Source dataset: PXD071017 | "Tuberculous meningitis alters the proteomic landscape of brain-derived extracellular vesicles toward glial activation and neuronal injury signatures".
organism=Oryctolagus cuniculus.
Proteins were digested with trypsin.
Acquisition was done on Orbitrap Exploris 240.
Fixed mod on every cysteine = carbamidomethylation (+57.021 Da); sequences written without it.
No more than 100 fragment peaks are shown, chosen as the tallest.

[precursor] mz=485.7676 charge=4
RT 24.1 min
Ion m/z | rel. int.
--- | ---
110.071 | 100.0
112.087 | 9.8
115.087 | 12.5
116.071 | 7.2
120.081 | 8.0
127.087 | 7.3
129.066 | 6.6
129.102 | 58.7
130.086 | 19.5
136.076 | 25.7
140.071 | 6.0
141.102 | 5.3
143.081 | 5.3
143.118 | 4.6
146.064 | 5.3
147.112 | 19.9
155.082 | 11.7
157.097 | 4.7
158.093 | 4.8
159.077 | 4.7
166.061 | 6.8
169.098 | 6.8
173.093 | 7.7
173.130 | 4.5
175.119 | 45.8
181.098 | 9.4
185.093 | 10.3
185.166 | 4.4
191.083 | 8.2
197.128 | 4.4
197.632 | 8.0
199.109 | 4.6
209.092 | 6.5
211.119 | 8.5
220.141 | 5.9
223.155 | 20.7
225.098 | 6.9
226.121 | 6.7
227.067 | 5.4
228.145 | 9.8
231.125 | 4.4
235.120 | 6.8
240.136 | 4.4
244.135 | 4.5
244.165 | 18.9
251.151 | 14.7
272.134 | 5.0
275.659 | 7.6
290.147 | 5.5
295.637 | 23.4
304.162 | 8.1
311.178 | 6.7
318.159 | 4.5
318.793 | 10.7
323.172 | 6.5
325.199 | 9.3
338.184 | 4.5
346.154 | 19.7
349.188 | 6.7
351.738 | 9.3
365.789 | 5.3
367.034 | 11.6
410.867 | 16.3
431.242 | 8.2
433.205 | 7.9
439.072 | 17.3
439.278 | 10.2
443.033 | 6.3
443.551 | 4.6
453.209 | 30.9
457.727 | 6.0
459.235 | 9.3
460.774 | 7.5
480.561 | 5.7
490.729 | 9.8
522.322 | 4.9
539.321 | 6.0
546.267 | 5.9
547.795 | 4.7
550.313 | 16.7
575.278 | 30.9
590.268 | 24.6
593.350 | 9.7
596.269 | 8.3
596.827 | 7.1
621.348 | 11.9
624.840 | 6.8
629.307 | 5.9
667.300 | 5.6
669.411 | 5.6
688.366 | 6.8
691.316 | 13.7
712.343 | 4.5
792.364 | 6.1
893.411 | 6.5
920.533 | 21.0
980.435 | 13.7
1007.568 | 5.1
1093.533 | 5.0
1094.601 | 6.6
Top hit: ARPPQAAGPSSPQRPPTPK, probability 99%
Formula: C84H138N28O25
Calculated monoisotopic mass: 1939.0388 Da
Error: +1.3 ppm
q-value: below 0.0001
Neutral mass: 1939.041 Da
Explained peaks: 112.087 = Imm-R-NH3 | 129.102 = y1-H2O | 130.086 = y1-NH3 | 147.112 = y1 | 211.119 = b2-NH3 | 228.145 = b2 | 244.165 = y2 | 275.659 = b5^2 | 311.178 = b6^2 | 325.199 = b3 | 338.184 = b7-NH3^2 | 460.774 = y8^2 | 539.321 = y5 | 547.795 = y10^2 | 550.313 = b5 | 593.350 = a6 | 621.348 = b6 | 624.840 = y12^2 | 920.533 = y8 | 1007.568 = y9 | 1094.601 = y10